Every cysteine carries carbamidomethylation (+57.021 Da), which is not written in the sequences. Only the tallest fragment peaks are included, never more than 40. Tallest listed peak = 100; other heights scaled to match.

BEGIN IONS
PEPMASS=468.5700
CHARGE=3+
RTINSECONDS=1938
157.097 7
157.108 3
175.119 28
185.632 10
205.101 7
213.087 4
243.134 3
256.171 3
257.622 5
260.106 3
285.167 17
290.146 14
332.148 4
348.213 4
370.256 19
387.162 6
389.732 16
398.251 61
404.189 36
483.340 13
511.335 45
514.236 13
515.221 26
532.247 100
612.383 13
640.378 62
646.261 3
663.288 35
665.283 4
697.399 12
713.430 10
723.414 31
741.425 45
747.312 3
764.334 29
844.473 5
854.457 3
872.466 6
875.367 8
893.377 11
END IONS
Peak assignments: 175.119 y1, 290.146 y2, 404.189 y3, 532.247 y4, 663.288 y5, 332.148 y5++, 764.334 y6, 893.377 y7, 285.167 b2, 398.251 b3, 511.335 b4, 256.171 b4++, 640.378 b5, 741.425 b6, 872.466 b7, 157.108 y1-H2O, 387.162 y3-NH3, 514.236 y4-H2O, 515.221 y4-NH3, 257.622 y4-H2O++, 646.261 y5-NH3, 747.312 y6-NH3, 875.367 y7-H2O, 723.414 b6-H2O, 854.457 b7-H2O, 370.256 a3, 483.340 a4, 612.383 a5, 713.430 a6, 844.473 a7, 243.134 internal LE, 260.106 internal MQ
Ranking: {"RQILETMQNDR": 0.90}
Mods: none
Molecular formula: C56H98N20O20S
Calculated monoisotopic mass: 1402.6987 Da
Matched intensity: 91%
Bond coverage: 9 of 10
Protein: Golgin subfamily A member 2 (GOLGA2, Q08379)
Taxon: Homo sapiens

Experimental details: The sample was obtained from Homo sapiens. Cleavage enzyme: trypsin. Ions fragmented via HCD.